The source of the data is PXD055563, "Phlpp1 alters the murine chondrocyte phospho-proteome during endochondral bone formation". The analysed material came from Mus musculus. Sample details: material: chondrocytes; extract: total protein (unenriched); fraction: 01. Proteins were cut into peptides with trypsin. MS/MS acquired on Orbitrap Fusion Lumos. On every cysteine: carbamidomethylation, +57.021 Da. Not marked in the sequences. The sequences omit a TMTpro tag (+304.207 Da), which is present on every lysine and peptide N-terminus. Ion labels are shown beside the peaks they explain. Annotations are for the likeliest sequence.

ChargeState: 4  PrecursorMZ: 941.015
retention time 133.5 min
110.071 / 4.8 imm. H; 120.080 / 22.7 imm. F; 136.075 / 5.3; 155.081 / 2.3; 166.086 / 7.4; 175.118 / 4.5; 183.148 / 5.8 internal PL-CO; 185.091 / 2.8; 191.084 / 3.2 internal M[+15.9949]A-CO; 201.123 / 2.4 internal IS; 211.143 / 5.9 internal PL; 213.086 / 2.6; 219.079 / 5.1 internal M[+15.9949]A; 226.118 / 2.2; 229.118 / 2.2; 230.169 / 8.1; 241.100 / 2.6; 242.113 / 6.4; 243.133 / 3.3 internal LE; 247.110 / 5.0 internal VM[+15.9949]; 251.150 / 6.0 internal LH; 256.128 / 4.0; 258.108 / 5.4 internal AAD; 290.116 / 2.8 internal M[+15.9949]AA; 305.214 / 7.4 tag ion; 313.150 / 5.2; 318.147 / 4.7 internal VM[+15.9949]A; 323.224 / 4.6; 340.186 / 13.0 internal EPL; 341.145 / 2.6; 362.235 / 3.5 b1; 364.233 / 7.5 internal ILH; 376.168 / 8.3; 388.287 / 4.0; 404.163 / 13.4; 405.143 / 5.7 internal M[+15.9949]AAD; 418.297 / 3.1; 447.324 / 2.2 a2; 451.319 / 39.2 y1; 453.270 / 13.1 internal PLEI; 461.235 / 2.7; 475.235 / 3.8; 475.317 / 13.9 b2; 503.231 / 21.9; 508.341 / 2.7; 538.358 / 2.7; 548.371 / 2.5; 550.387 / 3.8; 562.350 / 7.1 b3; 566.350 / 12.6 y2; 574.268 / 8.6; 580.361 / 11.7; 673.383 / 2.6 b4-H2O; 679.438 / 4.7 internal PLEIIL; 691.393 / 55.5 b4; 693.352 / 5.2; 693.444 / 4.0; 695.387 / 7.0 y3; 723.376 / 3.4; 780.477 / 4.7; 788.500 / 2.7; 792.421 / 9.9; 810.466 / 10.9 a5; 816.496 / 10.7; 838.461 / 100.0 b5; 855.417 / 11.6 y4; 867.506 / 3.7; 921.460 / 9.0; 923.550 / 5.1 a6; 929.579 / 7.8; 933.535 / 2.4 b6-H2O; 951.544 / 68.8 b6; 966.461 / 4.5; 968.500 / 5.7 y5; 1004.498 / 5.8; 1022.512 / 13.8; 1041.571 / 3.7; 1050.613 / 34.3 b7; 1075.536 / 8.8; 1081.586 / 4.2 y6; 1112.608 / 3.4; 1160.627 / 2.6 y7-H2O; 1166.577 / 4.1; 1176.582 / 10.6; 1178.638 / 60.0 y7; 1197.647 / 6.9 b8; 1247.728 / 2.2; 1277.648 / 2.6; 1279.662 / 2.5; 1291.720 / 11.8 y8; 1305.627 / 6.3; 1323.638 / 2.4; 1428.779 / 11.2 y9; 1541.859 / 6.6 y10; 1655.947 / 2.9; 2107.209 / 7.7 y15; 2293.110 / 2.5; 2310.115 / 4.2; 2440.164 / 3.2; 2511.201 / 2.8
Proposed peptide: GISEFIVM[+15.9949]AADAEPLEIILHLPLLCEDK
Reliability: 0.99
Other candidates: n/a
Mods: oxidation on M8; Matched intensity: 67%; Bonds covered: 19 of 27; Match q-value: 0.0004; Protein: NHP2-like protein 1 (Snu13, Q9D0T1); Position in protein: 49-76; Species: Mus musculus